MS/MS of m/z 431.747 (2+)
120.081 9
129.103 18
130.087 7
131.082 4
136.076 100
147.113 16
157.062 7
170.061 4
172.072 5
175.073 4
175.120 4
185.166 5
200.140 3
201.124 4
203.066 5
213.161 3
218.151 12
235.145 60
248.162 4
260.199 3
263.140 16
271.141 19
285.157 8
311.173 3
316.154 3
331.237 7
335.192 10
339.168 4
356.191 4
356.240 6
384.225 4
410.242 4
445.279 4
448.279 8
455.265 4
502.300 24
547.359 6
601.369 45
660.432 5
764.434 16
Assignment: SDIVISTK
Match probability: 0.90
Theoretical neutral mass: 861.4807 Da
Share of listed intensity explained: 17%
Bond coverage: 6 of 7
Precursor neutral mass: 861.479 Da
Order not shown by the fragments: S1-D2
Peak annotations: 129.10: y1-H2O, 130.09: y1-NH3, 147.11: y1, 175.07: a2, 203.07: b2, 248.16: y2, 316.15: b3, 335.19: y3, 448.28: y4, 660.43: y6

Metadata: The protease used was trypsin. Spectra were acquired by HCD fragmentation.